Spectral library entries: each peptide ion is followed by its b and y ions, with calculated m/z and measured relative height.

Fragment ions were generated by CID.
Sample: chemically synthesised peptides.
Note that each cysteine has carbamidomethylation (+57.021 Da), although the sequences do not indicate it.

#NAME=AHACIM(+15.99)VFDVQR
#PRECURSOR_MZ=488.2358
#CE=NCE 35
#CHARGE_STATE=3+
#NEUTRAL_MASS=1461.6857
#m/z	height %	Annotation
175.12	8	y(1)
201.63	3	y(3)^2
303.18	11	y(2)
332.67	46	y(5)^2
350.65	86	b(6)^2
382.21	27	y(6)^2
400.18	100	b(7)^2
402.25	22	y(3)
440.17	5	b(4)
455.73	19	y(7)^2
473.72	49	b(8)^2
517.27	73	y(4)
531.23	16	b(9)^2
553.26	19	b(5)
580.77	14	b(10)^2
644.79	14	b(11)^2
664.34	76	y(5)
700.29	24	b(6)
763.41	54	y(6)
799.36	30	b(7)

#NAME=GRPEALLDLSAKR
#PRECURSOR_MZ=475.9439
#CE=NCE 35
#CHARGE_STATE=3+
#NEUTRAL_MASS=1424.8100
#m/z	height %	Annotation
175.12	10	y(1)
187.63	1	y(3)^2
214.13	4	b(2)
231.15	9	y(4)^2
256.13	2	b(5)^2
287.69	51	y(5)^2
303.21	8	y(2)
312.68	13	b(6)^2
345.20	21	y(6)^2
369.22	27	b(7)^2
374.25	28	y(3)
401.74	20	y(7)^2
426.73	16	b(8)^2
440.23	8	b(4)
458.28	11	y(8)^2
461.28	100	y(4)
483.27	5	b(9)^2
493.80	5	y(9)^2
511.26	30	b(5)
526.79	3	b(10)^2
558.32	1	y(10)^2
562.31	1	b(11)^2
574.37	47	y(5)
606.85	26	y(11)^2
624.35	85	b(6)
626.36	7	b(12)^2
689.39	77	y(6)
737.43	22	b(7)
802.48	14	y(7)
852.46	53	b(8)
965.54	4	b(9)
1123.61	1	b(11)

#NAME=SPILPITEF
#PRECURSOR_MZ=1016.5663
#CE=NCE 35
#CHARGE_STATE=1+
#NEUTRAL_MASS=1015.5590
#m/z	height %	Annotation
298.18	2	b(3)
396.18	5	y(3)
411.26	8	b(4)
508.31	4	b(5)
606.31	100	y(5)
621.40	15	b(6)
719.40	27	y(6)
722.44	11	b(7)
851.49	39	b(8)

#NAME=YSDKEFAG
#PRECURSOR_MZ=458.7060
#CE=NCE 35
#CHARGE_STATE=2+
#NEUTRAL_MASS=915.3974
#m/z	height %	Annotation
147.08	8	y(2)
251.10	25	b(2)
294.14	3	y(3)
312.14	3	b(5)^2
366.13	4	b(3)
377.17	3	y(7)^2
385.67	5	b(6)^2
421.19	100	b(7)^2
423.19	3	y(4)
494.22	4	b(4)
551.28	6	y(5)
623.27	7	b(5)
666.31	61	y(6)
753.34	28	y(7)
770.34	29	b(6)
841.37	7	b(7)

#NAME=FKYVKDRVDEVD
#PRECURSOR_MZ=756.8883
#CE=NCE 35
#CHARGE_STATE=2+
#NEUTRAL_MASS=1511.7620
#m/z	height %	Annotation
276.17	8	b(2)
362.16	1	y(3)
391.22	1	b(6)^2
439.23	14	b(3)
477.18	2	y(4)
518.80	2	b(8)^2
538.30	13	b(4)
576.25	23	y(5)
619.31	11	y(10)^2
640.84	27	b(10)^2
666.40	9	b(5)
683.35	6	y(11)^2
690.37	100	b(11)^2
732.35	21	y(6)
781.42	6	b(6)
847.38	16	y(7)
937.53	3	b(7)
975.47	17	y(8)
1036.59	2	b(8)
1074.54	16	y(9)
1151.62	12	b(9)
1237.61	26	y(10)
1280.66	2	b(10)

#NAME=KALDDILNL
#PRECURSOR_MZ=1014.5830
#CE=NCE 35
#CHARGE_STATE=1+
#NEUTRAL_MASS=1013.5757
#m/z	height %	Annotation
313.22	4	b(3)
428.25	20	b(4)
543.28	24	b(5)
656.36	53	b(6)
702.37	1	y(6)
769.45	100	b(7)
815.45	3	y(7)
883.49	57	b(8)
886.49	4	y(8)

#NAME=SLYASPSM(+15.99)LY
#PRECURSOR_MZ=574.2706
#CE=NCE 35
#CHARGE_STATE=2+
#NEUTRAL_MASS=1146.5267
#m/z	height %	Annotation
182.08	28	y(1)
201.12	5	b(2)
295.17	12	y(2)
364.19	22	b(3)
435.22	56	b(4)
442.20	6	y(3)
522.26	64	b(5)
529.23	11	y(4)
619.31	3	b(6)
626.29	100	y(5)
706.34	5	b(7)
713.32	80	y(6)
784.35	12	y(7)
853.38	20	b(8)
947.42	9	y(8)
966.46	62	b(9)

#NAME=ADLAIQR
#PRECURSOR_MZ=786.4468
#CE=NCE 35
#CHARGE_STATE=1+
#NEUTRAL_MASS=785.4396
#m/z	height %	Annotation
300.16	2	b(3)
371.19	2	b(4)
484.28	1	b(5)
600.38	100	y(5)